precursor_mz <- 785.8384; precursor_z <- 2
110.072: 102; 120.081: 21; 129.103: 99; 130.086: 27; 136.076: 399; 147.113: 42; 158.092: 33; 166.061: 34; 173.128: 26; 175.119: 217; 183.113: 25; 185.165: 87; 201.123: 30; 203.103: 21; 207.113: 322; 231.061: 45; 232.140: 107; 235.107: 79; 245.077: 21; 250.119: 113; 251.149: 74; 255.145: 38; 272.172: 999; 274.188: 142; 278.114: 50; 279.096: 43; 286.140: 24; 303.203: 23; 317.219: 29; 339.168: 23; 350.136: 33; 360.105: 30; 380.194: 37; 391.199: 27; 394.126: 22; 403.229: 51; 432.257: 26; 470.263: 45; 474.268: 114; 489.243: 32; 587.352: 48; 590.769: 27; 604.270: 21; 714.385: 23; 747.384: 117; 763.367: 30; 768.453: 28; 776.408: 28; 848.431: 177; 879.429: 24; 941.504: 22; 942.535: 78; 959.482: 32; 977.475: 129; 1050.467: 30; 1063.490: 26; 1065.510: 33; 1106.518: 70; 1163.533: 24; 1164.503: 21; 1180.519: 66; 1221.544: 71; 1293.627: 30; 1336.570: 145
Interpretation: AYDDEETC(+57.02)IAEVR
How sure: moderate, 70%
Other candidates: AYDDEETC(+57.02)LAEVR, very weak, 25%
Leucine and isoleucine cannot be told apart here.
Assignments under the best match: y1 at 175.119, y2 at 274.188, y3 at 403.229, y4 at 474.268, y5 at 587.352, y6 at 747.384, y7 at 848.431, y8 at 977.475, y8++ at 489.243, y9 at 1106.518, y10 at 1221.544, y11 at 1336.570, b2 at 235.107, b3 at 350.136, y1-NH3 at 158.092, a2 at 207.113, internal DD at 231.061, internal DE at 245.077, internal YD at 279.096, internal DDE at 360.105, internal YDD at 394.126, immonium Y at 136.076

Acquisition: Biological source: Streptomyces peucetius subsp. caesius. The digesting enzyme was trypsin. The instrument was Q Exactive HF, and the fragmentation method was HCD.